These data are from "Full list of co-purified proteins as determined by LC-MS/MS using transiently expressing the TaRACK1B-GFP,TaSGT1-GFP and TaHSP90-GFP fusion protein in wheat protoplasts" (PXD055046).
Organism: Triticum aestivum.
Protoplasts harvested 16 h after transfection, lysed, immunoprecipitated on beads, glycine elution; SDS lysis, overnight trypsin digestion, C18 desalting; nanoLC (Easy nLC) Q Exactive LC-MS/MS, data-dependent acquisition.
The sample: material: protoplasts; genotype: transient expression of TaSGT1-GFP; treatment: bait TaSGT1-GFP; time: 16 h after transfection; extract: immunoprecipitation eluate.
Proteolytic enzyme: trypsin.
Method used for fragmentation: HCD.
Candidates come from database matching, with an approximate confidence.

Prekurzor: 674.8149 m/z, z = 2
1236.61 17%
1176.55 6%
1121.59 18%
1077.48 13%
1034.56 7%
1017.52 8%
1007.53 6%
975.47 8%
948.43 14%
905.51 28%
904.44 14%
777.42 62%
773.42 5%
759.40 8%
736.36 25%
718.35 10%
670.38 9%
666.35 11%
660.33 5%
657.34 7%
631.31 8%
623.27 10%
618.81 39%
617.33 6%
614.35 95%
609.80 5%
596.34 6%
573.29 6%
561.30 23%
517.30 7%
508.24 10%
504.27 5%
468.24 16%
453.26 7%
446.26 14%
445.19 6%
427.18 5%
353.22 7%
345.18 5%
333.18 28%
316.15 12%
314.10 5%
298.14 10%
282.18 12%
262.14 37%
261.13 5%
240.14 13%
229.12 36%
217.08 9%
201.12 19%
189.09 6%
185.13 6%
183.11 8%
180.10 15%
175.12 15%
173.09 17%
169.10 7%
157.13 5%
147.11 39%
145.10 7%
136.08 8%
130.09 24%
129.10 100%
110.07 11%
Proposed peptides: {"TAVESEDEELAR": "90%"}
Elemental formula: C54H89N15O25; Precursor mass error: -0.1 ppm; Share of listed intensity explained: 8%; Backbone bonds with an ion: 5 of 11; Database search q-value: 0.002; Measured neutral mass: 1347.615 Da; Order not fixed by the main ion series: T1-A2, S5-D7, E8-A11
Peak identities:
  173.09 b2
  175.12 y1
  948.43 y8
  1077.48 y9
  145.10 a2
  1176.55 y10
  617.33 y5